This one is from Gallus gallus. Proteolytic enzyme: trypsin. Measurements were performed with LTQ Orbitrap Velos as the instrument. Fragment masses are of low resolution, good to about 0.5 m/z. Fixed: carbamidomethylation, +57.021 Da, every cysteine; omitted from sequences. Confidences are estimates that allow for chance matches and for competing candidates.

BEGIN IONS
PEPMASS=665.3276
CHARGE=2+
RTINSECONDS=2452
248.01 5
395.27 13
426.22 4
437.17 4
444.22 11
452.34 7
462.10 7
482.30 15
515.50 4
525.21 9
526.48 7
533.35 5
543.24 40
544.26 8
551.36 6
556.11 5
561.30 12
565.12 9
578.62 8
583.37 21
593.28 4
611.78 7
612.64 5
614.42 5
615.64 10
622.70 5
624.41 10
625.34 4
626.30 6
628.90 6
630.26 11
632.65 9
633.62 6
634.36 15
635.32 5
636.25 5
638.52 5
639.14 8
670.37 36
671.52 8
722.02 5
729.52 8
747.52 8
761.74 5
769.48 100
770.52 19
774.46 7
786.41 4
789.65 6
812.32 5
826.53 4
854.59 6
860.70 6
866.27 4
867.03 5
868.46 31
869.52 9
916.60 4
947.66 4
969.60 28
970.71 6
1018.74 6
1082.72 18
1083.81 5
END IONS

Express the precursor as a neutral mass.
Take the m/z, subtract 1.00728, multiply what remains by 2, and you get 1328.641 Da.

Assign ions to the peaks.
395.27	y3 +GYR
482.30	y4 +S
583.37	y5 +T
670.37	y6 +S
769.48	y7 +V
868.46	y8 +V
969.60	y9 +T
1082.72	y10 +L
561.30	b5
747.52	b7 +VS
444.22	b4-H2O
543.24	b5-H2O
729.52	b7-H2O
533.35	a5
671.52	y6 isotope
770.52	y7 isotope
869.52	y8 isotope
970.71	y9 isotope
1083.81	y10 isotope

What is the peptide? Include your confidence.
SCLTVVSTSGYR, very high, 99%

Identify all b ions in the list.
b5 and b7.

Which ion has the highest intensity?
m/z 769.48 is due to y7, that is, the last 7 residues (VSTSGYR), charge 1+.

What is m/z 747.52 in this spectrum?
What appears at m/z 747.52 is b7, namely the first 7 residues (SCLTVVS), charge 1+.

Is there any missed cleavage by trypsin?
Missed sites: 0.